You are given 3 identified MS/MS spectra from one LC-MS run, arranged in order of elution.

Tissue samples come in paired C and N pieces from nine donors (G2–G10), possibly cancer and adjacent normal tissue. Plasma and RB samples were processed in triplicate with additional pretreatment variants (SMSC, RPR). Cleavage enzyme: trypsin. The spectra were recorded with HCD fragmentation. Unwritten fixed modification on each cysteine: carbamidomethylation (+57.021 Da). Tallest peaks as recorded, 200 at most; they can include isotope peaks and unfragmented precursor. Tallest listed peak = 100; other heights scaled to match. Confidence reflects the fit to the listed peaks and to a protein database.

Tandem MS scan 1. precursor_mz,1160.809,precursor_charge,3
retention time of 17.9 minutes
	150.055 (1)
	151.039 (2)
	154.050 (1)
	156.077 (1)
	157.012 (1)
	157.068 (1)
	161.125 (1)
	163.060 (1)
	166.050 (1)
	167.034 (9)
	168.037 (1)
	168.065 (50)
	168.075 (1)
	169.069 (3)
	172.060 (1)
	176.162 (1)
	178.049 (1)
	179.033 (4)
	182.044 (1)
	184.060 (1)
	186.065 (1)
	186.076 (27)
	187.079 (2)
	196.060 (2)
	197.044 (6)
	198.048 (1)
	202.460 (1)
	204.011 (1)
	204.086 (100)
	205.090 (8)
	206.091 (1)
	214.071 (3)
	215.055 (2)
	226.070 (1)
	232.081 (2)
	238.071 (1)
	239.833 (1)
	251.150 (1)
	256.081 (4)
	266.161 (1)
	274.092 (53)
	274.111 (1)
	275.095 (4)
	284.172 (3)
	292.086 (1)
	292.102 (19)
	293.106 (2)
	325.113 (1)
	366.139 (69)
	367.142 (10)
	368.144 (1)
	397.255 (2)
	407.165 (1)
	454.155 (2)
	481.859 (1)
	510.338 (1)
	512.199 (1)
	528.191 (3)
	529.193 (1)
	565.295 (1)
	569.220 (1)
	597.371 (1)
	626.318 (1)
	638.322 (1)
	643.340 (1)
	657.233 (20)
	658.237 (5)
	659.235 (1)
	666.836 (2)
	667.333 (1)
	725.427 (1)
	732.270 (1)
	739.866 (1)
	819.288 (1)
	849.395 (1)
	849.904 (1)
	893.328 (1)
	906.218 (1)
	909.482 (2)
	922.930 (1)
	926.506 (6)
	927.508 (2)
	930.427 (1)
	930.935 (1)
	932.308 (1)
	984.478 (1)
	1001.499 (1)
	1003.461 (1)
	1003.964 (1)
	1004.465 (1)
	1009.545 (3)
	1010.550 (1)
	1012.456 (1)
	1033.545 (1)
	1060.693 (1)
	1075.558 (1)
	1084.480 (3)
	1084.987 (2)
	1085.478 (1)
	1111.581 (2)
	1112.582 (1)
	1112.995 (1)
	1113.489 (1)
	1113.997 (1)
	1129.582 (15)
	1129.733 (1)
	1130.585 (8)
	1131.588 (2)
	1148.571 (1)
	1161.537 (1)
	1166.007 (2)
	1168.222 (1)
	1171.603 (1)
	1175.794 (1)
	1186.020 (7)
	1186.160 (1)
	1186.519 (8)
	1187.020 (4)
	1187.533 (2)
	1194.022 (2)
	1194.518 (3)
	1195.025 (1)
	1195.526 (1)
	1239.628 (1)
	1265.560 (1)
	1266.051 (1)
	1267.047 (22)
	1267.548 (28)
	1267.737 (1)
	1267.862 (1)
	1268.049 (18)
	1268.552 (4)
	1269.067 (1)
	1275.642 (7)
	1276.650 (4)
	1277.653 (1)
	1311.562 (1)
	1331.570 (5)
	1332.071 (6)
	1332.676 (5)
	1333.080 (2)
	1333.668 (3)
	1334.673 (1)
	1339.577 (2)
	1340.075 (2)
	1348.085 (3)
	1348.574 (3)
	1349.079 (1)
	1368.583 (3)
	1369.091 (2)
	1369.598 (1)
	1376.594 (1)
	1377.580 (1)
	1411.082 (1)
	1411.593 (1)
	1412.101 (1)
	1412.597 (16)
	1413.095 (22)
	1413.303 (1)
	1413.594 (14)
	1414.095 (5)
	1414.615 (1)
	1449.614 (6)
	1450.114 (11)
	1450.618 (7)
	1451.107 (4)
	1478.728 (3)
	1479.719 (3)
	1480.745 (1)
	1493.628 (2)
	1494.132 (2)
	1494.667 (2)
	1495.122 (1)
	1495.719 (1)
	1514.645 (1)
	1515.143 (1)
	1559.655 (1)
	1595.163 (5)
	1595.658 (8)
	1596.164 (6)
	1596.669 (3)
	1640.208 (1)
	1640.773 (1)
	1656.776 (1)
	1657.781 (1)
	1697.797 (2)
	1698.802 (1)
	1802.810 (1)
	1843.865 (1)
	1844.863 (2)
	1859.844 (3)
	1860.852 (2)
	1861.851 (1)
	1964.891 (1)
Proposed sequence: N(HexNAc5Hex5Fuc1NeuAc2)QSSLLHK, probability 90%
Modified residues: an N-glycan of composition HexNAc5Hex5Fuc1NeuAc2 on N1
Measured neutral mass: 3479.405 Da
Order taken from the database: N1-S3, S4-L5, H7-K8
Peak identities:
284.172 y2 +HK
397.255 y3 +L
597.371 y5 +SL
643.340 b6
266.161 y2-H2O
168.065 oxonium HexNAc-2H2O
186.076 oxonium HexNAc-H2O
204.086 oxonium HexNAc
274.092 oxonium NeuAc-H2O
292.102 oxonium NeuAc
366.139 oxonium HexHexNAc
528.191 oxonium Hex2HexNAc
657.233 oxonium HexHexNAcNeuAc
666.836 Y2²⁺
926.506 Y0
1129.582 Y1
1275.642 Y1+Fuc
1332.676 Y2
1478.728 Y2+Fuc
251.150 internal LH
169.069 oxonium HexNAc-2H2O iso1
187.079 oxonium HexNAc-H2O iso1
205.090 oxonium HexNAc iso1
206.091 oxonium HexNAc iso2
275.095 oxonium NeuAc-H2O iso1
293.106 oxonium NeuAc iso1
367.142 oxonium HexHexNAc iso1
368.144 oxonium HexHexNAc iso2
529.193 oxonium Hex2HexNAc iso1
658.237 oxonium HexHexNAcNeuAc iso1
659.235 oxonium HexHexNAcNeuAc iso2
667.333 Y2²⁺ iso1
927.508 Y0 iso1
1130.585 Y1 iso1
1131.588 Y1 iso2
1276.650 Y1+Fuc iso1
1277.653 Y1+Fuc iso2
1333.668 Y2 iso1
1334.673 Y2 iso2
1479.719 Y2+Fuc iso1

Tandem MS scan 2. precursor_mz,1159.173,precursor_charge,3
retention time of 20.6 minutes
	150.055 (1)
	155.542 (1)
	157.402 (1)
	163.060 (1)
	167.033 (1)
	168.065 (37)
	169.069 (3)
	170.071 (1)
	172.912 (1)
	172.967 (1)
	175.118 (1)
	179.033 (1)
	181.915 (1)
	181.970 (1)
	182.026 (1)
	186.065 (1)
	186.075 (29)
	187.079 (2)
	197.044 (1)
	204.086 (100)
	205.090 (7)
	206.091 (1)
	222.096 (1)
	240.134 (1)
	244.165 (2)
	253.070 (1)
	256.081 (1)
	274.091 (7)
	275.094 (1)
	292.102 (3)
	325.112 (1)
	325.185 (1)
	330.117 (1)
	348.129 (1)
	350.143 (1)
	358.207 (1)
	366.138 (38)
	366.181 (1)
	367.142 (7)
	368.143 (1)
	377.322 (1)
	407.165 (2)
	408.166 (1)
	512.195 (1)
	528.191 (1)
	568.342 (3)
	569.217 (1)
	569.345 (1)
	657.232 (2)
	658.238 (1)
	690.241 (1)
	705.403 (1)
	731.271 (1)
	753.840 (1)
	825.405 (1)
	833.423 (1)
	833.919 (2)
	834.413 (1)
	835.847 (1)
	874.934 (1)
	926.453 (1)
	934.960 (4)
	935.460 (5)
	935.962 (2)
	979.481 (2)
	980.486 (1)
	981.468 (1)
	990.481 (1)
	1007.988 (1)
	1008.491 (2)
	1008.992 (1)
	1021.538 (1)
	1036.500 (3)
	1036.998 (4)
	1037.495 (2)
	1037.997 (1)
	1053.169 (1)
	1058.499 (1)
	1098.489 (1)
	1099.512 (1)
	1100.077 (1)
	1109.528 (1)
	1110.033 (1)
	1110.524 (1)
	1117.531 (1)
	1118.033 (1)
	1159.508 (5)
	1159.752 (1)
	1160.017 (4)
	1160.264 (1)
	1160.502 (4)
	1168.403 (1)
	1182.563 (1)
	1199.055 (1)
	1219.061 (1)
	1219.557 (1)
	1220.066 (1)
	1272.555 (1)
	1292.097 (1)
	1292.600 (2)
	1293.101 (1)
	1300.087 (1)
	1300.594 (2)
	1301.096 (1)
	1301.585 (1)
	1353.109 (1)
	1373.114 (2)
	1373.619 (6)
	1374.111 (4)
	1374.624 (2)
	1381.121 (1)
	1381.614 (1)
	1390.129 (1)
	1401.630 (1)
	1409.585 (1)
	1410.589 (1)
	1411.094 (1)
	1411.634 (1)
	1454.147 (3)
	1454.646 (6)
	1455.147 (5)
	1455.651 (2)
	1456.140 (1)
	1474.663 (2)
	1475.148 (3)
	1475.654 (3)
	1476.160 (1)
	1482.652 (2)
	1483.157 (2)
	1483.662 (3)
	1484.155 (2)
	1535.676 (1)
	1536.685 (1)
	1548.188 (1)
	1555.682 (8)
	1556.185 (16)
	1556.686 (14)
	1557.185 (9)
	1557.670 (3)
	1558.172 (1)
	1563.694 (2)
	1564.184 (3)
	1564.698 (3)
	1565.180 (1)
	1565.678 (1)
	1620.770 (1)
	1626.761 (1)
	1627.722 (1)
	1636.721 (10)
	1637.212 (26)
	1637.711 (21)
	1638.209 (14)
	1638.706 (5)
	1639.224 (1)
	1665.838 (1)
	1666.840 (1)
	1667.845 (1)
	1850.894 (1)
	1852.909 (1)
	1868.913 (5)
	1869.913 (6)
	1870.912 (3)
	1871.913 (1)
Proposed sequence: VTGLNCTTNHPINPK plus an N-glycan near 1810 Da; its composition is open, probability 90%
Measured neutral mass: 3474.497 Da
Peak identities:
244.165 y2 +PK
358.207 y3 +N
568.342 y5 +PI
1021.538 y9
168.065 oxonium HexNAc-2H2O
186.075 oxonium HexNAc-H2O
204.086 oxonium HexNAc
366.138 oxonium HexHexNAc
512.195 oxonium HexHexNAcFuc
528.191 oxonium Hex2HexNAc
833.423 Y0²⁺
934.960 Y1²⁺
1036.500 Y2²⁺
1109.528 Y2+Fuc²⁺
1665.838 Y0
1868.913 Y1
325.185 internal PIN
169.069 oxonium HexNAc-2H2O iso1
170.071 oxonium HexNAc-2H2O iso2
187.079 oxonium HexNAc-H2O iso1
205.090 oxonium HexNAc iso1
206.091 oxonium HexNAc iso2
367.142 oxonium HexHexNAc iso1
368.143 oxonium HexHexNAc iso2
569.345 y5 iso1
833.919 Y0²⁺ iso1
935.460 Y1²⁺ iso1
935.962 Y1²⁺ iso2
1036.998 Y2²⁺ iso1
1037.495 Y2²⁺ iso2
1037.997 Y2²⁺ iso3
1110.033 Y2+Fuc²⁺ iso1
1666.840 Y0 iso1
1667.845 Y0 iso2
1869.913 Y1 iso1
1870.912 Y1 iso2
1871.913 Y1 iso3

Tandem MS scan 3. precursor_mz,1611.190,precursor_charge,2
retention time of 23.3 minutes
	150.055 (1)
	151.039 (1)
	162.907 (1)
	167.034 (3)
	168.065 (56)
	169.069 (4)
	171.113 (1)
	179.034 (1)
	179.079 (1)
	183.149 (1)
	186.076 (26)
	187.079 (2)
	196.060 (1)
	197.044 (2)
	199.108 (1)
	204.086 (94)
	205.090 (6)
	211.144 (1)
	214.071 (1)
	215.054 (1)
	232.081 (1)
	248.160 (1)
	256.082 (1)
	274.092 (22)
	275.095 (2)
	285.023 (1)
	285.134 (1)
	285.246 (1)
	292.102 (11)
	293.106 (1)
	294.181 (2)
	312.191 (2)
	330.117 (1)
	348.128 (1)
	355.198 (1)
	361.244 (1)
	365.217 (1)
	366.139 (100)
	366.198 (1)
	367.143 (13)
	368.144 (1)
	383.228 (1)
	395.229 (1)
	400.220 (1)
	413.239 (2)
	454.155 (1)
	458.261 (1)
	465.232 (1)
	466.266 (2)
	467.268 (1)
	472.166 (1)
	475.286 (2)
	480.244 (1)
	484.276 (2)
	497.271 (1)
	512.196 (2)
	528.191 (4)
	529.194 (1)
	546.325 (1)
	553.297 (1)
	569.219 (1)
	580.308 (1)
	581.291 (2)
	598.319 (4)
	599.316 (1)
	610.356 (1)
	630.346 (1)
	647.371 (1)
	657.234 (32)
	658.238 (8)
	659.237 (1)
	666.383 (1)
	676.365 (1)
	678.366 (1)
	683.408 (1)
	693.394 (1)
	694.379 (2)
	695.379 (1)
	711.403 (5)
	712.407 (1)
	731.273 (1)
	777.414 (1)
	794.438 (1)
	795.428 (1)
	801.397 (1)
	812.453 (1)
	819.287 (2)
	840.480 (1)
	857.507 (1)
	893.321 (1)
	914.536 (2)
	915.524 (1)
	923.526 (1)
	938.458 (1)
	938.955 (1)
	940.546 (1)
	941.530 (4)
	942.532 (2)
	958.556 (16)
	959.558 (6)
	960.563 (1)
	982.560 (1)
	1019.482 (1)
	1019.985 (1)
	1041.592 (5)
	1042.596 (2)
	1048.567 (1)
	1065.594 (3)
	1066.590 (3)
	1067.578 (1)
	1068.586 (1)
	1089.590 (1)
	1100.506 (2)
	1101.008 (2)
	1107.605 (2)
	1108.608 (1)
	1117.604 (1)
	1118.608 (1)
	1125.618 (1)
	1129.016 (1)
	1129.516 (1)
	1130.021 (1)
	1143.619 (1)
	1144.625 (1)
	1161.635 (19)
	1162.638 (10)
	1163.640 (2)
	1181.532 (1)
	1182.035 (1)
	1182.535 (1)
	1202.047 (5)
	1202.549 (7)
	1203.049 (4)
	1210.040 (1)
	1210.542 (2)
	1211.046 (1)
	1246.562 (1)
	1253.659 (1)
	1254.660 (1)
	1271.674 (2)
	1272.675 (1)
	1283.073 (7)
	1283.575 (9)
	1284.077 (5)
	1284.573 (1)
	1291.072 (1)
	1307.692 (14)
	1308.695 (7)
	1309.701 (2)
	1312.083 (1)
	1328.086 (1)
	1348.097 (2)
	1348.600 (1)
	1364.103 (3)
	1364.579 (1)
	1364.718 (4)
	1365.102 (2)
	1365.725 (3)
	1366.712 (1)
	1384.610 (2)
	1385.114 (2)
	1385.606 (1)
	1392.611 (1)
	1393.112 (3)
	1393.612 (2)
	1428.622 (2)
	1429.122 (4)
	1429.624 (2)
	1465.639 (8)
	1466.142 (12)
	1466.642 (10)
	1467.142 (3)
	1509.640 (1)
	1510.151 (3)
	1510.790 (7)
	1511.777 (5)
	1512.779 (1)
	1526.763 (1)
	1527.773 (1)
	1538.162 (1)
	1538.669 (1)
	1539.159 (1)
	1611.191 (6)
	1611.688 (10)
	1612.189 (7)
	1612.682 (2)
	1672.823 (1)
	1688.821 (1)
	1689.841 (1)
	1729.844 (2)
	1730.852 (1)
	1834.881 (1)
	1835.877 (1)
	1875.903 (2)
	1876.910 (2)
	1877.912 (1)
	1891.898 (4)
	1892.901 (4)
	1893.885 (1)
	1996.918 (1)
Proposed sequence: TPLTAN(HexNAc5Hex5Fuc1NeuAc1)ITK, probability 90%
Modified residues: an N-glycan of composition HexNAc5Hex5Fuc1NeuAc1 on N6
Measured neutral mass: 3220.365 Da
Order taken from the database: T1-L3, T8-K9
Peak identities:
248.160 y2 +TK
475.286 y4 +NI
546.325 y5 +A
647.371 y6 +T
312.191 b3 +TPL
413.239 b4 +T
484.276 b5 +A
598.319 b6 +N
711.403 b7 +I
294.181 b3-H2O
395.229 b4-H2O
466.266 b5-H2O
580.308 b6-H2O
581.291 b6-NH3
693.394 b7-H2O
694.379 b7-NH3
794.438 b8-H2O
795.428 b8-NH3
171.113 a2
683.408 a7
168.065 oxonium HexNAc-2H2O
186.076 oxonium HexNAc-H2O
204.086 oxonium HexNAc
274.092 oxonium NeuAc-H2O
292.102 oxonium NeuAc
366.139 oxonium HexHexNAc
512.196 oxonium HexHexNAcFuc
528.191 oxonium Hex2HexNAc
657.234 oxonium HexHexNAcNeuAc
958.556 Y0
1161.635 Y1
1307.692 Y1+Fuc
1364.718 Y2
1526.763 Y3
1688.821 Y4
1611.191 precursor²⁺
183.149 internal PL-CO
211.144 internal PL
383.228 internal PLTA
400.220 internal LTAN
497.271 internal PLTAN
610.356 internal PLTANI
169.069 oxonium HexNAc-2H2O iso1
187.079 oxonium HexNAc-H2O iso1
205.090 oxonium HexNAc iso1
275.095 oxonium NeuAc-H2O iso1
293.106 oxonium NeuAc iso1
367.143 oxonium HexHexNAc iso1
368.144 oxonium HexHexNAc iso2
467.268 b5-H2O iso1
529.194 oxonium Hex2HexNAc iso1
658.238 oxonium HexHexNAcNeuAc iso1
659.237 oxonium HexHexNAcNeuAc iso2
695.379 b7-NH3 iso1
712.407 b7 iso1
959.558 Y0 iso1
960.563 Y0 iso2
1162.638 Y1 iso1
1163.640 Y1 iso2
1308.695 Y1+Fuc iso1
1309.701 Y1+Fuc iso2
1365.725 Y2 iso1
1527.773 Y3 iso1
1611.688 precursor²⁺ iso1
1612.189 precursor²⁺ iso2
1612.682 precursor²⁺ iso3